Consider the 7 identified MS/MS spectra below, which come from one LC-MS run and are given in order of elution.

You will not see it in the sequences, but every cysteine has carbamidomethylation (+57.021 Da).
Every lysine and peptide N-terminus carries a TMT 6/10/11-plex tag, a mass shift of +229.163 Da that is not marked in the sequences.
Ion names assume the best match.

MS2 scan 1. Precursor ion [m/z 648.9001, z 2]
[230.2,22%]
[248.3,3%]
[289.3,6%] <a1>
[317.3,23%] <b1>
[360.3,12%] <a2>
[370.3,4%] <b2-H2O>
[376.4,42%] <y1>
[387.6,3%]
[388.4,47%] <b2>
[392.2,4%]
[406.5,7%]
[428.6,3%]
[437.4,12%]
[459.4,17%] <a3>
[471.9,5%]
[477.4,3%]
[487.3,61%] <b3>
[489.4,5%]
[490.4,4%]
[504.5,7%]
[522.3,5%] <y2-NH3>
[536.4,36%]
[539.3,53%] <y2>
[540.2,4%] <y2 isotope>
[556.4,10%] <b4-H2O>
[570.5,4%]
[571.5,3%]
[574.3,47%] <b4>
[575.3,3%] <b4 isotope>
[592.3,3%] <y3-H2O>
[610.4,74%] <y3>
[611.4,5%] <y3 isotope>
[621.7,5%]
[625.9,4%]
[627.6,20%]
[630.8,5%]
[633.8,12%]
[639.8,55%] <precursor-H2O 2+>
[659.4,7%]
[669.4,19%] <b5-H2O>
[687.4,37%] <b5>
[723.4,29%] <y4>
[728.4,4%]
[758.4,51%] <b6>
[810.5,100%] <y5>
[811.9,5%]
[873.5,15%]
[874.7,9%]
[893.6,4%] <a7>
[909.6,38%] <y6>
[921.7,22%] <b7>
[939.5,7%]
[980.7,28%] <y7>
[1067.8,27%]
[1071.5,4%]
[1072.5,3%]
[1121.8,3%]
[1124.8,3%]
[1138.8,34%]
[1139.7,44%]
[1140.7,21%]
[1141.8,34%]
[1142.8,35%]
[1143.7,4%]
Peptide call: SAVSIAYK - 0.99

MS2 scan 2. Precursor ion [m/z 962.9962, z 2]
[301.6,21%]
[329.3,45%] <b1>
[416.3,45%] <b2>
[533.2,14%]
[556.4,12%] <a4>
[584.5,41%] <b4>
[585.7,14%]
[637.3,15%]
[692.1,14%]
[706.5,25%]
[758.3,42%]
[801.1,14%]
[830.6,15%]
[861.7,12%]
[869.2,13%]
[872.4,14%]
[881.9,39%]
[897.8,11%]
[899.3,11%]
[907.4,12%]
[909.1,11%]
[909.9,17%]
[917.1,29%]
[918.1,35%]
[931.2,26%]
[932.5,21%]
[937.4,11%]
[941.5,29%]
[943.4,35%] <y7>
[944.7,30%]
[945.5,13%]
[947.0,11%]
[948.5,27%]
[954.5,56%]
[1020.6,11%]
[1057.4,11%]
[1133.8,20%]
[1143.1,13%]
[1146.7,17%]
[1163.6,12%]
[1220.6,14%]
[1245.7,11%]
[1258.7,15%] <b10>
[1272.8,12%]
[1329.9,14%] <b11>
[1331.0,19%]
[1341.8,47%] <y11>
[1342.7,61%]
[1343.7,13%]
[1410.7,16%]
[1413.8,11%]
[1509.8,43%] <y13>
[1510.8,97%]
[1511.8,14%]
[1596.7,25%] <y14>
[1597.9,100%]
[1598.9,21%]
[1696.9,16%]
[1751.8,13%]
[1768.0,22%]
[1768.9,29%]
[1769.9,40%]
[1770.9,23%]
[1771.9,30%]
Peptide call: VSPAPSTLYLACCTR - 0.99

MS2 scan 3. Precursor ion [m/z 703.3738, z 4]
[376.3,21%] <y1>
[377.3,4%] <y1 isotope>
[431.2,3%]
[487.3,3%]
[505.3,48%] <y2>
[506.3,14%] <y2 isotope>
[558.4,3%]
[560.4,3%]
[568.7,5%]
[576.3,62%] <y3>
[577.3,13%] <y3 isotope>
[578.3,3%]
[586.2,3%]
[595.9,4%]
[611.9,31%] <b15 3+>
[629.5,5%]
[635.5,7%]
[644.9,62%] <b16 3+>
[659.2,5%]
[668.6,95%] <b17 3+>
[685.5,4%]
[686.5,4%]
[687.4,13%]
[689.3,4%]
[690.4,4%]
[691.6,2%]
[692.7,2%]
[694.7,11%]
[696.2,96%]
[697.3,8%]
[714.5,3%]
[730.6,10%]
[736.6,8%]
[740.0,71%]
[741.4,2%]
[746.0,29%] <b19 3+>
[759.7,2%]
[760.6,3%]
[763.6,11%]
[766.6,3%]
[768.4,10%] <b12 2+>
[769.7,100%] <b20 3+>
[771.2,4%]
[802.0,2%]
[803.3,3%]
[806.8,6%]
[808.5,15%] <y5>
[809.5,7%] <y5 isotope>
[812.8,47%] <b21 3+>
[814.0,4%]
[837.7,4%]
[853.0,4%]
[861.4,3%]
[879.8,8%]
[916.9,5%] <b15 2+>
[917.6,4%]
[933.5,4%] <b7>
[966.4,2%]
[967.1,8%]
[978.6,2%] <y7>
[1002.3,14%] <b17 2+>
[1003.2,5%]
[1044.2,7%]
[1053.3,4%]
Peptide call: ADVALAYWAAHHPAEVATMAEK - 0.99

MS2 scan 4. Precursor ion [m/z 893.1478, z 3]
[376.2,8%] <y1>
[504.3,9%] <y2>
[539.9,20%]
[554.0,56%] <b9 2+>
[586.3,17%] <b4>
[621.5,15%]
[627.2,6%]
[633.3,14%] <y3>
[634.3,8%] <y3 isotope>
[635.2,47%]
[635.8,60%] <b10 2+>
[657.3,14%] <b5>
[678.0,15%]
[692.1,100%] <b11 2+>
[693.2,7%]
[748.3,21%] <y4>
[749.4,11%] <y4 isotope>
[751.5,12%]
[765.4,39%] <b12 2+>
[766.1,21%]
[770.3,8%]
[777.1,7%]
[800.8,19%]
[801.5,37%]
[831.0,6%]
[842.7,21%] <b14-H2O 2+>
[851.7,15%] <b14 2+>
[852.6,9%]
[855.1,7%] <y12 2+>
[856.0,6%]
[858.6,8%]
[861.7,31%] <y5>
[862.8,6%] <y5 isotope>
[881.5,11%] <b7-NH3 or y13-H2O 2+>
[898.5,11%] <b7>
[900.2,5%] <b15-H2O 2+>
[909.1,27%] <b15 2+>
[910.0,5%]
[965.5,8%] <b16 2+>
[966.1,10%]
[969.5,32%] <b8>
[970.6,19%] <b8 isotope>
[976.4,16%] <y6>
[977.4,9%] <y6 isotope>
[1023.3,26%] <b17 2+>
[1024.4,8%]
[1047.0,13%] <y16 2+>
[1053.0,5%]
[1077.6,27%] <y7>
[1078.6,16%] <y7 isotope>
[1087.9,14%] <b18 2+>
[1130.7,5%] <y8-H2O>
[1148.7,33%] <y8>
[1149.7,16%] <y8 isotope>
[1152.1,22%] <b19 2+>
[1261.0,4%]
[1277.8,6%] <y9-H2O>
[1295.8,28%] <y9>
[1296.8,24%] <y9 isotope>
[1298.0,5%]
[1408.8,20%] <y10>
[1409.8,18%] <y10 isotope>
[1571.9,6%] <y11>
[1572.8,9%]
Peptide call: ALGDALQAHYLFATDLDEQK - 0.99

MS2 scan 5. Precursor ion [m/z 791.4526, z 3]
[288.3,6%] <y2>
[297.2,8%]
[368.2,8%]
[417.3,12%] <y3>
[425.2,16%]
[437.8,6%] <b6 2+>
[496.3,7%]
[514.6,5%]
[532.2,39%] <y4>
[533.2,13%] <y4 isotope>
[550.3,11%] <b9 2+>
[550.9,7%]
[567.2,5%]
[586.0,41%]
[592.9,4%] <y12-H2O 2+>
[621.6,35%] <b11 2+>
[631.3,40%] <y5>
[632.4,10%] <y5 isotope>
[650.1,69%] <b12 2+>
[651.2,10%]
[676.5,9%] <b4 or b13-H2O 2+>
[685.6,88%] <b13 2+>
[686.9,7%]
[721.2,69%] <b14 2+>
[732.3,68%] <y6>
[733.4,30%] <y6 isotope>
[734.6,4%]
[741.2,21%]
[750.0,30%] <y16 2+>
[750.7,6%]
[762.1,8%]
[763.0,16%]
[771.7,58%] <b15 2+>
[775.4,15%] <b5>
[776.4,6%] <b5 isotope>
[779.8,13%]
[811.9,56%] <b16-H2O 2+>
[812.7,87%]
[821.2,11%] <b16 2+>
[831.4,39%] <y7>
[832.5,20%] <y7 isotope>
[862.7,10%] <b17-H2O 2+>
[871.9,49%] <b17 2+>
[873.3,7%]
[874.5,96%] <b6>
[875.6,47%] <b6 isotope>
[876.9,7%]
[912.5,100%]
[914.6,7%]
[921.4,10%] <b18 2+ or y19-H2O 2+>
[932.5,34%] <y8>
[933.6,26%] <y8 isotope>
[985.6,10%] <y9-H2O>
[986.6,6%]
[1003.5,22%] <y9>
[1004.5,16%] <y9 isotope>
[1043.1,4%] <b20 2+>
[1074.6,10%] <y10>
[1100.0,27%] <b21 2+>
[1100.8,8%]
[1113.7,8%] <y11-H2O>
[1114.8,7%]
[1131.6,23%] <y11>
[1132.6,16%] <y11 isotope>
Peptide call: LVAYVVPGAAAGAATVTVDELR - 0.99

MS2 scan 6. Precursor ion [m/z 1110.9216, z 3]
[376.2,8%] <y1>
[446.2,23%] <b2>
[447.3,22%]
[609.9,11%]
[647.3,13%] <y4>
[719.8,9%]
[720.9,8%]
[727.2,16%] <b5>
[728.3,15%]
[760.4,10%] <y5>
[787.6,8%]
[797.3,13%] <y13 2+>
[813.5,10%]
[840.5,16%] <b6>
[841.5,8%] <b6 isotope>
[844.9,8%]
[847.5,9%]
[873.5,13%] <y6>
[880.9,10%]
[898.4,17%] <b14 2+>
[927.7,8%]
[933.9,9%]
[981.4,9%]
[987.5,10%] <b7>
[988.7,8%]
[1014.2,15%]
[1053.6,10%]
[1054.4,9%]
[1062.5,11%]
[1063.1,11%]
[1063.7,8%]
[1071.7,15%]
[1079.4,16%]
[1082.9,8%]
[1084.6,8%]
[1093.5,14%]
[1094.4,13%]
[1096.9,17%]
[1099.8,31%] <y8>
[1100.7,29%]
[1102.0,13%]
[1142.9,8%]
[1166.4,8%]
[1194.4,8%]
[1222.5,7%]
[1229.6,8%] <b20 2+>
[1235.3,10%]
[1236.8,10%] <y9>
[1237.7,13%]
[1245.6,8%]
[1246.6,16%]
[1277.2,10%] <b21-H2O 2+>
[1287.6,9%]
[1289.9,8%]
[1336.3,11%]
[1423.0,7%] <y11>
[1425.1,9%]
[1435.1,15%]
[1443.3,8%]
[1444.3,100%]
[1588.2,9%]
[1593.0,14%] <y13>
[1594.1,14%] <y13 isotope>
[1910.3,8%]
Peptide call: TDPALIFCSNNYLGLADHPEIIEAAK - 0.99

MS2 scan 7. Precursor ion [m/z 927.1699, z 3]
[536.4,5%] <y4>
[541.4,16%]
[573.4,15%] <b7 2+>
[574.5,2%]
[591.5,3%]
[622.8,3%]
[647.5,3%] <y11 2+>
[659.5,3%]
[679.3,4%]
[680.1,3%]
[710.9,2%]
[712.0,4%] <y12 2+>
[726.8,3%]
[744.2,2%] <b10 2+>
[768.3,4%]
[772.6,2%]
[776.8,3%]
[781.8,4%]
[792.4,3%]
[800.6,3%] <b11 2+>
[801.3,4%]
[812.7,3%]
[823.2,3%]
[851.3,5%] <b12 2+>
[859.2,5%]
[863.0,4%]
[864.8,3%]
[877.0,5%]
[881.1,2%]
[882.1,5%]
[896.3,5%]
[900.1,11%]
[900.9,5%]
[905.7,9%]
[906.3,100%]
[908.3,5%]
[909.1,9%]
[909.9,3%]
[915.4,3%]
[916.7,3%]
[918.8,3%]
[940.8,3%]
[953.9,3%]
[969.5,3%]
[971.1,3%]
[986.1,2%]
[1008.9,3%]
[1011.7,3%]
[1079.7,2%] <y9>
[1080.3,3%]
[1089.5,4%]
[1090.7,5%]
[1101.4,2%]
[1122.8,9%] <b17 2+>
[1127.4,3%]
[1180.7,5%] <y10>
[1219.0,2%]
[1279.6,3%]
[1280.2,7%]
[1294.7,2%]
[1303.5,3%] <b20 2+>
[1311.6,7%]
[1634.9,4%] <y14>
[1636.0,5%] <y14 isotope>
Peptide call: AAM[+15.9949]KPGDVLELTDEALDFLTR - 0.99

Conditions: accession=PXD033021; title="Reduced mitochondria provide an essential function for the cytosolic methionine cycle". The material is from Paratrimastix pyriformis. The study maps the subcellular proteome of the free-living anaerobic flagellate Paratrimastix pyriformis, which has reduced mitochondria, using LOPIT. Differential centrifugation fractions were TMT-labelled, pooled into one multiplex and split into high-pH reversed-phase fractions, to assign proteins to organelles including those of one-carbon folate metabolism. Conditions of this sample: material: cells; tmt channels: differential centrifugation subcellular fractions (LOPIT). Enzyme used for proteolysis: trypsin. The mass spectrometer used was Orbitrap Fusion, with CID as the fragmentation method. Expect fragment mass errors of up to 0.5 m/z.